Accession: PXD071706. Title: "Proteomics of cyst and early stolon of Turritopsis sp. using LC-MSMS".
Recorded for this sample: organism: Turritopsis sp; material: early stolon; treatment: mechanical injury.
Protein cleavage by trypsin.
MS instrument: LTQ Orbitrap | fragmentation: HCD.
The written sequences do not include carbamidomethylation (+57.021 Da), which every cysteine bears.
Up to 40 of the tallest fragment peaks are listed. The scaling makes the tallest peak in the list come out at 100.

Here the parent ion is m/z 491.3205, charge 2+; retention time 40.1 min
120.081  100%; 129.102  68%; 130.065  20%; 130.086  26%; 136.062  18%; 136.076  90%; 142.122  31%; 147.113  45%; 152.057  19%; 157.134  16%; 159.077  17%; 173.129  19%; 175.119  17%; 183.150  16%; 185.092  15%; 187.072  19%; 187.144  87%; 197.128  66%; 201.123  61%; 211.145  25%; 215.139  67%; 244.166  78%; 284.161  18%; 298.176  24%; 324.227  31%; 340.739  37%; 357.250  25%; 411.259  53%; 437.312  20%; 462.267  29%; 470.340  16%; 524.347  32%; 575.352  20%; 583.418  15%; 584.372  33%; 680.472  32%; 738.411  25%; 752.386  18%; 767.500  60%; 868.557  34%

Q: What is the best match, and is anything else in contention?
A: {"ITSPLIIPK": 0.99}

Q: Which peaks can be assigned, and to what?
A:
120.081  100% [?]; 129.102  68% [y1-H2O]; 130.065  20% [?]; 130.086  26% [y1-NH3]; 136.062  18% [?]; 136.076  90% [?]; 142.122  31% [?]; 147.113  45% [y1]; 152.057  19% [?]; 157.134  16% [?]; 159.077  17% [?]; 173.129  19% [?]; 175.119  17% [?]; 183.150  16% [int. PL-CO]; 185.092  15% [int. SP]; 187.072  19% [?]; 187.144  87% [a2]; 197.128  66% [b2-H2O]; 201.123  61% [?]; 211.145  25% [int. PL]; 215.139  67% [b2]; 244.166  78% [y2]; 284.161  18% [b3-H2O]; 298.176  24% [int. SPL]; 324.227  31% [int. PLI]; 340.739  37% [y6^2+]; 357.250  25% [y3]; 411.259  53% [int. SPLI]; 437.312  20% [int. PLII]; 462.267  29% [?]; 470.340  16% [?]; 524.347  32% [?]; 575.352  20% [?]; 583.418  15% [y5]; 584.372  33% [?]; 680.472  32% [y6]; 738.411  25% [?]; 752.386  18% [?]; 767.500  60% [y7]; 868.557  34% [y8]